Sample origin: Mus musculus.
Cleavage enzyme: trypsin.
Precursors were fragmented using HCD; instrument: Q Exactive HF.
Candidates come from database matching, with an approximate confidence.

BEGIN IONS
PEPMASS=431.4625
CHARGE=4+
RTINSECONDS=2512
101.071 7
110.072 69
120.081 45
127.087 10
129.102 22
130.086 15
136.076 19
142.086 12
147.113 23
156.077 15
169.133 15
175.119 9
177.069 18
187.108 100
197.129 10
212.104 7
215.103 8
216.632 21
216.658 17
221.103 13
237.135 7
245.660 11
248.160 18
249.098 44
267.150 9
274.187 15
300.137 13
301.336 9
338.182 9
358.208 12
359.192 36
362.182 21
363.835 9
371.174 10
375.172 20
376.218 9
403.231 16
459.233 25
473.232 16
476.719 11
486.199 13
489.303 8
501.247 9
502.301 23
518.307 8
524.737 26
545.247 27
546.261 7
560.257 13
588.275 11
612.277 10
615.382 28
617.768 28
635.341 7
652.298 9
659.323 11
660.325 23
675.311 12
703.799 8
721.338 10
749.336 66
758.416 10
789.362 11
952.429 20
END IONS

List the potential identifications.
RYEYHPVCADLQTK
How sure: 0.99
Other possibilities: none

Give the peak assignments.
[(147.11, "y(1)"), (248.16, "y(2)"), (376.22, "y(3)"), (489.30, "y(4)"), (612.28, "b(4)"), (749.34, "b(5)"), (375.17, "b(5)²⁺"), (473.23, "b(7)²⁺"), (524.74, "b(8)²⁺"), (560.26, "b(9)²⁺"), (617.77, "b(10)²⁺"), (129.10, "y(1)-H2O"), (130.09, "y(1)-NH3"), (358.21, "y(3)-H2O"), (359.19, "y(3)-NH3"), (721.34, "a(5)"), (300.14, "internal-PVC"), (371.17, "internal-PVCA"), (486.20, "internal-PVCAD"), (101.07, "imm Q"), (110.07, "imm H"), (136.08, "imm Y")]